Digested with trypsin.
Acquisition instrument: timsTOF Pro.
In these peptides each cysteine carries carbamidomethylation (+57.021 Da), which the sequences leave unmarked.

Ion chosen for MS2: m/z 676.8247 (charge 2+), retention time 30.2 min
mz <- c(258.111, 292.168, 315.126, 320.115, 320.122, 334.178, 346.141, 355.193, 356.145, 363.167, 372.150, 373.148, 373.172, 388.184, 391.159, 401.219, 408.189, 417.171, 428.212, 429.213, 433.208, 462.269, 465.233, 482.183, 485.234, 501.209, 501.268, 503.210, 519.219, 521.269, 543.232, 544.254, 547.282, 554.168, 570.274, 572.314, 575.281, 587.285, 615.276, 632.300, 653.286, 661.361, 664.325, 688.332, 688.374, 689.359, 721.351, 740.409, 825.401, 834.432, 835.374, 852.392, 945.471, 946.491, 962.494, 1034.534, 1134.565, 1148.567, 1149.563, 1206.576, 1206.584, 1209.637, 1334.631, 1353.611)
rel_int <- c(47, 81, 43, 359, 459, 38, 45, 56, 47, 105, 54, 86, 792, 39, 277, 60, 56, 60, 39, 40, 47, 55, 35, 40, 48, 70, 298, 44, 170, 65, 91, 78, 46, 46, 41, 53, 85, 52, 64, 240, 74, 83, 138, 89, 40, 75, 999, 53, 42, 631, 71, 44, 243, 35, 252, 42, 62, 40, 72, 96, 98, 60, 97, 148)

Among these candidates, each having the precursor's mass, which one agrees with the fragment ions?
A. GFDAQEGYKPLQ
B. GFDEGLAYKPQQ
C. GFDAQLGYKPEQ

Candidate C. Series b and y, matched ions: 7 for A, 3 for B and 13 for C.

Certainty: very strong
Fragment matches:
y(6): 721.351
y(3): 373.172
y(7): 834.432
b(3): 320.122
y(4): 501.268
b(4): 391.159
y(8): 962.494
y(8)-NH3: 945.471
b(6): 632.300
b(5): 519.219
y(5): 664.325
a(4): 363.167
b(11): 1206.576
b(4)-H2O: 373.148
b(8)-NH3: 835.374
b(5)-H2O: 501.209
b(6)-NH3: 615.276
int LGYK: 462.269
y(2)-H2O: 258.111
y(3)-NH3: 356.145
b(8): 852.392
int DAQ: 315.126
y(10): 1148.567
int DAQL: 428.212
int LGY: 334.178